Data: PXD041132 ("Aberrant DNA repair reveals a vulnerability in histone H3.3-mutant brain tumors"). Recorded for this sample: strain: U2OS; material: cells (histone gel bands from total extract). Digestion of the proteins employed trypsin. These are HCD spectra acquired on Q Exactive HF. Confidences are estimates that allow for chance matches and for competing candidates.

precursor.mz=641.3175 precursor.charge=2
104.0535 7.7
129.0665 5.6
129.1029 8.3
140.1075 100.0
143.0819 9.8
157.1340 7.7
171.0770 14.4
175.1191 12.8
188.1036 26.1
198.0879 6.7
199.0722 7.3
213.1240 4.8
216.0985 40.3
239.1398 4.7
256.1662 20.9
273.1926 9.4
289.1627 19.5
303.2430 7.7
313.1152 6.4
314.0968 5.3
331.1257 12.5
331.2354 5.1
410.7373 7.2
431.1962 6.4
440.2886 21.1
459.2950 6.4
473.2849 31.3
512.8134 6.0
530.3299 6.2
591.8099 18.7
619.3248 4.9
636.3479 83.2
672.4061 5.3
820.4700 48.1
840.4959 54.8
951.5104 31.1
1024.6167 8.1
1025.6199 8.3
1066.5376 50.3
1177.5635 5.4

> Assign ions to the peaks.
175.1191,y(1) +R
289.1627,y(2) +N
473.2849,y(3) +K[Propionyl]
636.3479,y(4) +Y
820.4700,y(5) +K[Propionyl]
410.7373,y(5)++
951.5104,y(6) +M
1066.5376,y(7) +D
216.0985,b(2) +NT
331.1257,b(3) +D
619.3248,y(4)-NH3
198.0879,b(2)-H2O
199.0722,b(2)-NH3
313.1152,b(3)-H2O
314.0968,b(3)-NH3
188.1036,a(2)
431.1962,int DMK[Propionyl]
104.0535,imm. M

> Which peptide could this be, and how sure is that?
- NTDMK[Propionyl]YK[Propionyl]NR (confidence 0.90)